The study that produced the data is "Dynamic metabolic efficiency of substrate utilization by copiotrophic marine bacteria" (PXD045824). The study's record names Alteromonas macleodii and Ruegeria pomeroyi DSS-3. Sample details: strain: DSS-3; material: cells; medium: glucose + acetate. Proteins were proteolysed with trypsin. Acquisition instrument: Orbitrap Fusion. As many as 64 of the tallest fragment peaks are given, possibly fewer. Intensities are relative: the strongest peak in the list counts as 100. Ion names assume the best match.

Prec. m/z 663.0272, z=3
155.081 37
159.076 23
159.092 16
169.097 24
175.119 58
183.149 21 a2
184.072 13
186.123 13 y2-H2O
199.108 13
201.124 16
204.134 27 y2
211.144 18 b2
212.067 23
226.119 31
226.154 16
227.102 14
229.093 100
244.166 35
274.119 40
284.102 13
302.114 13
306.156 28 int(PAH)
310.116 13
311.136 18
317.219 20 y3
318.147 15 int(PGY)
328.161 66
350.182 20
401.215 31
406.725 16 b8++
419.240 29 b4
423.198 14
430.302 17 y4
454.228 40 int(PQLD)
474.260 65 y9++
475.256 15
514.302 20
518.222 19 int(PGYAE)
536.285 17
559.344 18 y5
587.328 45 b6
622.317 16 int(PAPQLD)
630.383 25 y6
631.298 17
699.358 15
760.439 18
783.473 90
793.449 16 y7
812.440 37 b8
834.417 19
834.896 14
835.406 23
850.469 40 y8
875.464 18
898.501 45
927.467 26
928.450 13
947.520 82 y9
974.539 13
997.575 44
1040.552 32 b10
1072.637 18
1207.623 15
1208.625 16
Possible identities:
- IPAHPAPQLDPGYAELLGK (0.99)
Chemical formula: C92H143N23O26 | Monoisotopic mass: 1986.0575 Da | Mass error: +1.2 ppm | Bonds covered: 12 of 18 | Protein: Cytochrome c-type biogenesis protein CycH (cycH, Q5LQY3) | Position in protein: 149-167 | Measured neutral mass: 1986.060 Da
Probably mixed in: HGDIILKPLYGNGGAGVFR, 3+, precursor 662.03. Ions: y1 175.119, b3 310.116, b4 423.198, b5 536.285, y9 834.417, y12 1207.623